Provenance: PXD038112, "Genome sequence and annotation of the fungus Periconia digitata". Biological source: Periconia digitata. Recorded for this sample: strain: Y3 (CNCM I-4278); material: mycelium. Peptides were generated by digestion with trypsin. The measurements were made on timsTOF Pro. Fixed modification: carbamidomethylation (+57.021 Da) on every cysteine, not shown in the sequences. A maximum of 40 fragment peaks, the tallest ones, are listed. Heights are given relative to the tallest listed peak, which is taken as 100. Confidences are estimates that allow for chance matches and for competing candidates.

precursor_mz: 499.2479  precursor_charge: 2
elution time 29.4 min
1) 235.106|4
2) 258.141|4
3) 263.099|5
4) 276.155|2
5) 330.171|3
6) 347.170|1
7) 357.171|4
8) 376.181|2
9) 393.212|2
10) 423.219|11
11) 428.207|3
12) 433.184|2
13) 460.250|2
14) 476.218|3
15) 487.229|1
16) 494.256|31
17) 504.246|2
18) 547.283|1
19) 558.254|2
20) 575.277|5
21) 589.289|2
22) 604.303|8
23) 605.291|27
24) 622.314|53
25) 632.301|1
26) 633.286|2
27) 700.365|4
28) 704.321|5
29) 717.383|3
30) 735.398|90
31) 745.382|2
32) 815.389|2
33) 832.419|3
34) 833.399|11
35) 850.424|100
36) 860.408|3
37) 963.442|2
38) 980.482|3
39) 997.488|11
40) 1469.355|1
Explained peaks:
y_2 +EK	276.155
y_3 +F	423.219
y_4 +A	494.256
y_5 +Q	622.314
y_6 +I	735.398
y_7 +D	850.424
b_2 +FD	263.099
b_3 +I	376.181
b_4 +Q	504.246
b_5 +A	575.277
y_2-H2O	258.141
y_5-H2O	604.303
y_5-NH3	605.291
y_6-H2O	717.383
y_7-H2O	832.419
y_7-NH3	833.399
b_5-NH3	558.254
a_2	235.106
a_5	547.283
precursor	997.488
QAF internal	347.170
DIQ internal	357.171
DIQA internal	428.207
IQAF internal	460.250
Best hit: FDIQAFEK
Confidence in the match: 99%
PTMs: none
Formula: C47H68N10O14
Monoisotopic mass: 996.4916 Da
Precursor mass error: -10.4 ppm
Matched intensity: 91%
Backbone bonds with an ion: 6 of 7
From protein: Ribosomal protein L22e (PDIGIT_LOCUS2959, A0A9W4XFG2)
Residues: 32-39
Cleavage: one end was not made by the enzyme
Residues the ladder does not order: E7-K8